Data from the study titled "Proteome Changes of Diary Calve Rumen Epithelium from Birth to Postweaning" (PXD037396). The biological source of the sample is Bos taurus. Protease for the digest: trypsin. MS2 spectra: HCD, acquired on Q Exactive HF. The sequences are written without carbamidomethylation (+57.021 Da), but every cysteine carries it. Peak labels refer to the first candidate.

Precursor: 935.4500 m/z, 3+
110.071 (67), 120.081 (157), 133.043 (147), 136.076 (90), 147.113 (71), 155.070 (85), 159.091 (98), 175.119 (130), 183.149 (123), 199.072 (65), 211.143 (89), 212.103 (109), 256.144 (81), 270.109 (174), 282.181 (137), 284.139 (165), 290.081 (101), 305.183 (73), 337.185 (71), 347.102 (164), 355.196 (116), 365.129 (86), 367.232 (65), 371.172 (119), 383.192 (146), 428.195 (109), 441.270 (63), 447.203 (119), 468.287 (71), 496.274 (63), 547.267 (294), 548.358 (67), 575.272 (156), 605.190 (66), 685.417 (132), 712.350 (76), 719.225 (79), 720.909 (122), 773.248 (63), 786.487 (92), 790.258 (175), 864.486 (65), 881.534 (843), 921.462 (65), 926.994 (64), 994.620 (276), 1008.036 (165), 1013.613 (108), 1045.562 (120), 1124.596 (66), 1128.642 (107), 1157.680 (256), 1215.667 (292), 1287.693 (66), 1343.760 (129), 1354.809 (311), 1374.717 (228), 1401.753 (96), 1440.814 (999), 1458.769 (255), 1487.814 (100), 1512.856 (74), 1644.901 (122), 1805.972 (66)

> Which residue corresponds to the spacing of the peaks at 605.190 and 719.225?
gap=114.035; residue=asparagine (N); residue mass=114.043

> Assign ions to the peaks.
y11 = 1440.814, y7 = 881.534, y8 = 994.620, y9 = 1157.680, b7 = 790.258, int PW = 284.139, y16^2 = 1008.036, b3 = 347.102, imm F = 120.081, imm C(cam) = 133.043, int APL = 282.181, y5 = 685.417, y1 = 175.119, y10 = 1343.760, int PL-28 = 183.149, y11^2 = 720.909, y13 = 1644.901, int PWY = 447.203, int PLC = 371.172, int PLCG = 428.195, int CE = 290.081, imm W = 159.091, imm Y = 136.076, int PL = 211.143, int CGF = 365.129, int PW-28 = 256.144, b6 = 719.225, y4 = 548.358, imm H = 110.071, b5 = 605.190, y7^2 = 441.270

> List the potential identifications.
ADCEENAPLCGFPWYLPVHFLIR - almost certain

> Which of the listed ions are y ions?
y1, y4, y5, y7, y8, y9, y10, y11, y13 and y16.

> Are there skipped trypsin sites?
Count: 0.